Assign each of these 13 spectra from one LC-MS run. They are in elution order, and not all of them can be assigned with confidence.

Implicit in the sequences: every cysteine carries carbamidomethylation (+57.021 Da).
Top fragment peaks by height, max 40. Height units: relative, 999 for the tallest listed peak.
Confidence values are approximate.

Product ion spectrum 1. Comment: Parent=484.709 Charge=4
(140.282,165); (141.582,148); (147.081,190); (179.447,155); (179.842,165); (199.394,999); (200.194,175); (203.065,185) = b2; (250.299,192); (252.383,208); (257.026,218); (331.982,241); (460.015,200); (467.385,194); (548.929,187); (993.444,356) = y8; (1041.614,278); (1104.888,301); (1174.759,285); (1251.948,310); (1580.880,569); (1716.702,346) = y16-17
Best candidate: SDTSGAEASHDDTEKETR - 0.60; none of these - 0.40
Measured neutral mass: 1934.807 Da

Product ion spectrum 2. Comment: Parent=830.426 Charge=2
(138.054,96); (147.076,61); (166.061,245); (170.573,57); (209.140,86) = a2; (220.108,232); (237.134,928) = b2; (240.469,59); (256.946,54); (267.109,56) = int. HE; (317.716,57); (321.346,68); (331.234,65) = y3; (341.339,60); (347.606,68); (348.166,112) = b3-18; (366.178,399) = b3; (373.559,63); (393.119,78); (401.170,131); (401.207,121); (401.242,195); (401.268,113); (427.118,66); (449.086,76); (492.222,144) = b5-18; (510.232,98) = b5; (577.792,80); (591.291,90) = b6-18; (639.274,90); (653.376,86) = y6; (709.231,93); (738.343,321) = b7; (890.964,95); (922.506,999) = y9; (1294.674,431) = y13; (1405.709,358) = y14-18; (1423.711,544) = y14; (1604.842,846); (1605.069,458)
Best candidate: VHEGSVEPATHNALAK - 0.90
Chemical formula: C71H114N22O24; Bond coverage: 6 of 15; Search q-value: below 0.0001; Measured neutral mass: 1658.837 Da

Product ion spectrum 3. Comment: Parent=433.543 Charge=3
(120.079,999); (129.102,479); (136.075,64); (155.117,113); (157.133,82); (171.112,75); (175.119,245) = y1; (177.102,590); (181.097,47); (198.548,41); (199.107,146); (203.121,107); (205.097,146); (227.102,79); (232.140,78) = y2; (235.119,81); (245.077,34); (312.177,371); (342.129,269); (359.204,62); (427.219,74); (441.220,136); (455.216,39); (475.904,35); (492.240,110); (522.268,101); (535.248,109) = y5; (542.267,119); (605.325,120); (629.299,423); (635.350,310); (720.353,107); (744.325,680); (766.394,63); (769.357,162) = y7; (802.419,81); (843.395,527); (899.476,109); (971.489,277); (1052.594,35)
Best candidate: MGLLDPHTSDGR - 0.90
Chemical formula: C53H87N17O19S; Bond coverage: 4 of 11; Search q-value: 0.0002; Measured neutral mass: 1297.607 Da
Probable co-eluting peptide: GFTPEDIKVDSTEHR (4+), giving 205.097 = b2 | 312.177 = y2 | 441.220 = y3 | 542.267 = y4 | 629.299 = y5 | 744.325 = y6 | 843.395 = y7 | 971.489 = y8

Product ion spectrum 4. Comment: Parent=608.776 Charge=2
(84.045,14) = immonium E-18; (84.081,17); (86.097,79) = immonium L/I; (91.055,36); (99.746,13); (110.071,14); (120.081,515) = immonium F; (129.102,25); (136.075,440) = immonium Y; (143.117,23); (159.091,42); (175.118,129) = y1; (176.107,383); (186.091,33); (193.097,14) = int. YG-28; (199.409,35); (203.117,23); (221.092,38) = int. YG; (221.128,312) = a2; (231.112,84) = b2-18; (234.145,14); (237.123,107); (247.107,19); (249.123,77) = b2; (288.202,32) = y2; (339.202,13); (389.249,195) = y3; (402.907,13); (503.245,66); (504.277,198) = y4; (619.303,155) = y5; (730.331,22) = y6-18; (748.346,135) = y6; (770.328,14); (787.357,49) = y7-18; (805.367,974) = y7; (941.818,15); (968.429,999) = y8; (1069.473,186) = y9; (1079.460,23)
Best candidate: FTYGEDDTIR - 0.99
Chemical formula: C53H77N13O20; Bond coverage: 9 of 9; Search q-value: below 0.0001; Measured neutral mass: 1215.537 Da

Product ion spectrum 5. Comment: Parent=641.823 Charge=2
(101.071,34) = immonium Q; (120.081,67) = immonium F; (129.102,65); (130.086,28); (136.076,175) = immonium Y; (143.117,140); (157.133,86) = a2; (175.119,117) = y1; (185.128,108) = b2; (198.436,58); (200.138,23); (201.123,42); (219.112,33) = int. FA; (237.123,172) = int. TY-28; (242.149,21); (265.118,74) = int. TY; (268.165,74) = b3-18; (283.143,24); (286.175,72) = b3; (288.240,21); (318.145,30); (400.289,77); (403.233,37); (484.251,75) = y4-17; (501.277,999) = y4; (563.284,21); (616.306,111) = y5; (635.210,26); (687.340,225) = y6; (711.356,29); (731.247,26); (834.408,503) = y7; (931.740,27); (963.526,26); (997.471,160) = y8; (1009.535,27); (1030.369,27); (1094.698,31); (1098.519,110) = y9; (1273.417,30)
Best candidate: LATYFADPTQR - 0.99
Chemical formula: C58H87N15O18; Bond coverage: 7 of 10; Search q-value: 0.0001; Measured neutral mass: 1281.631 Da

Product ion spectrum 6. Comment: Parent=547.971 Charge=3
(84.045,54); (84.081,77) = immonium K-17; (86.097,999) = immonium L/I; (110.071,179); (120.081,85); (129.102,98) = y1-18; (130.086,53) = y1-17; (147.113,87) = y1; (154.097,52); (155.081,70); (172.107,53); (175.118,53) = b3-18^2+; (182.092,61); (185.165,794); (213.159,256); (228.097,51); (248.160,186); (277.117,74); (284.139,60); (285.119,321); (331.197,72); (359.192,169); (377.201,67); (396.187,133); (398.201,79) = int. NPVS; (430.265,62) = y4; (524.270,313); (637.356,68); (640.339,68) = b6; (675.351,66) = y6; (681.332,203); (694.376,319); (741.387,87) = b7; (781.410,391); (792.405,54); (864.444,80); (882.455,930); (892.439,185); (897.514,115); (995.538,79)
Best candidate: RPISADTIIMNPVSK - 0.90
Chemical formula: C71H124N20O22S; Bond coverage: 5 of 14; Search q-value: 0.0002; Measured neutral mass: 1640.891 Da
Probable co-eluting peptide: VLTSGIFETK (2+), giving 213.159 = b2 | 248.160 = y2 | 377.201 = y3 | 524.270 = y4 | 637.356 = y5 | 694.376 = y6 | 781.410 = y7 | 882.455 = y8 | 995.538 = y9

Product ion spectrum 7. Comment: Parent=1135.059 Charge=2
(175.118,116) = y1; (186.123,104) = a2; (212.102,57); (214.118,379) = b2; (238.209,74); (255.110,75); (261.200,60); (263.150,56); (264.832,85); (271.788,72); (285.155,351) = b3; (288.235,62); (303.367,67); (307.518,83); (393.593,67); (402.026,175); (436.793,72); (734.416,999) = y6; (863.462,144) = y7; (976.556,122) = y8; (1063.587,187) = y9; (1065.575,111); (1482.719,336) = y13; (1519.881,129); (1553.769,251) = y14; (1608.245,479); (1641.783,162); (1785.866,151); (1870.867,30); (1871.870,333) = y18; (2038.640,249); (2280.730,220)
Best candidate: NVALSSGSACTSASLEPSYVLR - 0.90
Chemical formula: C95H157N27O35S; Bond coverage: 10 of 21; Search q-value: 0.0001; Measured neutral mass: 2268.103 Da

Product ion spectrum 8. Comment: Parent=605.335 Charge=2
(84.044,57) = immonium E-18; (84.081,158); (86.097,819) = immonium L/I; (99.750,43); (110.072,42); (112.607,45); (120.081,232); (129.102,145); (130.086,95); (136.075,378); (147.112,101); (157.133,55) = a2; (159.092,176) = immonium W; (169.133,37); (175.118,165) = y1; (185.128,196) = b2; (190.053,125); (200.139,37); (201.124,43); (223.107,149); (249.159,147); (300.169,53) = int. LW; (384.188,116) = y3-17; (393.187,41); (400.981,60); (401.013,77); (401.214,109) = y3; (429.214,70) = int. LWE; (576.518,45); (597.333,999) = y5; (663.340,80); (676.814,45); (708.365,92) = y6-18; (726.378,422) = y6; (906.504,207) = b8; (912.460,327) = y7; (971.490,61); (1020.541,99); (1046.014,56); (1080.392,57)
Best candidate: LALWEPVPER - 0.99
Chemical formula: C57H88N14O15; Bond coverage: 7 of 9; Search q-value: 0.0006; Measured neutral mass: 1208.655 Da

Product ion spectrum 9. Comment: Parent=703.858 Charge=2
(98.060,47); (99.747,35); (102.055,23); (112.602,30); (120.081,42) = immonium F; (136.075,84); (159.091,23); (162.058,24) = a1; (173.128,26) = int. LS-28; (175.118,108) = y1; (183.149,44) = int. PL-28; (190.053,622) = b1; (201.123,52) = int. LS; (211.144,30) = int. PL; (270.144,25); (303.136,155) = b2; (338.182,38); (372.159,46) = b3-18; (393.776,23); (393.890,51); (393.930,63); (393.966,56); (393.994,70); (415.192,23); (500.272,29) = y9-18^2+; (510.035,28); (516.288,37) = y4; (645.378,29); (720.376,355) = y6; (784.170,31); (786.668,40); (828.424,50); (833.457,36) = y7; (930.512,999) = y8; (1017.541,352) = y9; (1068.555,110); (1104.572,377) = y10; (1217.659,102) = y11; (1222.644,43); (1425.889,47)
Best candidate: (+42.01)-M(+15.99)LSSPLGFNVQR - 0.99
Chemical formula: C61H99N17O19S; Bond coverage: 8 of 11; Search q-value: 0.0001; Measured neutral mass: 1405.701 Da

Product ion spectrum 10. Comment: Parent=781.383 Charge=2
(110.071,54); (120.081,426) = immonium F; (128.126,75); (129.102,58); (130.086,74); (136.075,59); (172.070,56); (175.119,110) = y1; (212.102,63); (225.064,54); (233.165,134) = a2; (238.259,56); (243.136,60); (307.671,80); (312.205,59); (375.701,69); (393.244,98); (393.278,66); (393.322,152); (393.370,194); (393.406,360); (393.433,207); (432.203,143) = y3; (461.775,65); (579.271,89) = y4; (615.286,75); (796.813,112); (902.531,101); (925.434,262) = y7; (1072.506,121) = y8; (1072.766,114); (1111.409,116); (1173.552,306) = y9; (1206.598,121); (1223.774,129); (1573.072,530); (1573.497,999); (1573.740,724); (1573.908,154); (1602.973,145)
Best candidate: FLQTFAQFFPCR - 0.99
Chemical formula: C75H104N18O17S; Bond coverage: 6 of 11; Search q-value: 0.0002; Measured neutral mass: 1560.751 Da

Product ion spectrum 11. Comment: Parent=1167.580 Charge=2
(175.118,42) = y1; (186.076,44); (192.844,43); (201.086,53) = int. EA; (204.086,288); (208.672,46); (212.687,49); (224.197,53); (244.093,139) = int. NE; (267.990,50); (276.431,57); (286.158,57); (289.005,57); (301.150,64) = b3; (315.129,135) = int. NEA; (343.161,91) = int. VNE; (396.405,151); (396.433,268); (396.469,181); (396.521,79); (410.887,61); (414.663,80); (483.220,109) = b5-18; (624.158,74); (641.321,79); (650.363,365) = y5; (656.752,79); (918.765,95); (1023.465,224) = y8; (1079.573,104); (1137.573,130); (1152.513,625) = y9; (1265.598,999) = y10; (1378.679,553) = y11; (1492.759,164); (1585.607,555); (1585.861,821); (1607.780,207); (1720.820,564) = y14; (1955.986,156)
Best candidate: SVNEALNDLLIEEEDYQALR - 0.90
Chemical formula: C100H160N26O38; Bond coverage: 8 of 19; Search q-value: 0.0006; Measured neutral mass: 2333.145 Da

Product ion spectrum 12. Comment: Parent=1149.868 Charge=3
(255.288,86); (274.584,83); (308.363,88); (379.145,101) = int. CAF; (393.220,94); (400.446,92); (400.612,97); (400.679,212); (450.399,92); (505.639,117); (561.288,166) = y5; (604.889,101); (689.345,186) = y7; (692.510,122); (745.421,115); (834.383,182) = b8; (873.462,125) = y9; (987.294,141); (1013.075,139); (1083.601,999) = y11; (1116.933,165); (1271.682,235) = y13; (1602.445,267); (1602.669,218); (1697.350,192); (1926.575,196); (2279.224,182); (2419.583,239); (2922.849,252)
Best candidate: AGVVECAFVESDVTECEFFSTPLALGAEGVEK - 0.60; none of these - 0.40
Measured neutral mass: 3446.582 Da

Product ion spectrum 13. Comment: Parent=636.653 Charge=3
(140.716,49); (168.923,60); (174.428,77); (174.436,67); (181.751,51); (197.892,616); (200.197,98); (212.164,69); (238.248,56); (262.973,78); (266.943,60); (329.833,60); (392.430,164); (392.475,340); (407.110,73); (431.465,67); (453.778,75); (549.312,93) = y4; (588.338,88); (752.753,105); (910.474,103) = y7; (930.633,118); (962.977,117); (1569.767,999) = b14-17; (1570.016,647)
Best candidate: DQEGQDVLLFVDNIFR - 0.60; none of these - 0.40
Measured neutral mass: 1906.937 Da

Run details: The sample analysed here came from Schistosoma mansoni. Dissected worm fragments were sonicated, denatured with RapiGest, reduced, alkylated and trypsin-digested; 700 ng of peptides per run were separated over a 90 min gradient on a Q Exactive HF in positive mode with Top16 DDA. Sample conditions: material: esophageal fragment of adult worm; time: adult, 45 days after mouse infection. Proteins were proteolysed with trypsin. The instrument used was Q Exactive HF.